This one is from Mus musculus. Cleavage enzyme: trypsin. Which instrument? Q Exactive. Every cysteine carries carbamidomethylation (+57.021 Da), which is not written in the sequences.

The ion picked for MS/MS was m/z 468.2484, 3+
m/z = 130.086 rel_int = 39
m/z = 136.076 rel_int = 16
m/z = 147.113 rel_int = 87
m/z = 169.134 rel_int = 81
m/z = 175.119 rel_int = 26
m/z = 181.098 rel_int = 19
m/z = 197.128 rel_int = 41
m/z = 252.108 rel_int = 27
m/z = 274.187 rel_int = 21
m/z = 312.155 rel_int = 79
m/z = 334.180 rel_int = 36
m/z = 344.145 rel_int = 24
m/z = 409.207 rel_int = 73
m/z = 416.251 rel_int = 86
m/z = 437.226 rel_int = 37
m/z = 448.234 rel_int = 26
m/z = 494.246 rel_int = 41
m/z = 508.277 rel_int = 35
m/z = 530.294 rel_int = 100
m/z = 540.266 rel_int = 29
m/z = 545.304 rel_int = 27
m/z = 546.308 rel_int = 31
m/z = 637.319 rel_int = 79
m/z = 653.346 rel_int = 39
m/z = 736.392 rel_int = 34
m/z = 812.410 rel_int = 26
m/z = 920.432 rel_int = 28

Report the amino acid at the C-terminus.
Lysine (K)

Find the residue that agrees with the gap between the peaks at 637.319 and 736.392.
The gap amounts to 99.073; the matching residue is valine (V) at residue mass 99.068.

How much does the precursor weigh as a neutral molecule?
1401.723 Da = 3 × (m/z − 1.00728).

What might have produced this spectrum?
#1 PPVDVEVHNPTAK (99%)

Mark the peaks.
147.113 -> y(1), 416.251 -> y(4), 530.294 -> y(5), 334.180 -> y(6)²⁺, 448.234 -> y(8)²⁺, 653.346 -> y(12)²⁺, 409.207 -> b(4), 508.277 -> b(5), 637.319 -> b(6), 736.392 -> b(7), 437.226 -> b(8)²⁺, 494.246 -> b(9)²⁺, 130.086 -> y(1)-NH3, 169.134 -> internal-PV-CO, 197.128 -> internal-PV, 252.108 -> internal-HN, 312.155 -> internal-PVD, 344.145 -> internal-DVE, 540.266 -> internal-PVDVE

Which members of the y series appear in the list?
y1, y4, y5, y6, y8 and y12.

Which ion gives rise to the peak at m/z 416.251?
m/z 416.251 corresponds to y(4), i.e. the last 4 residues (PTAK), charge 1+.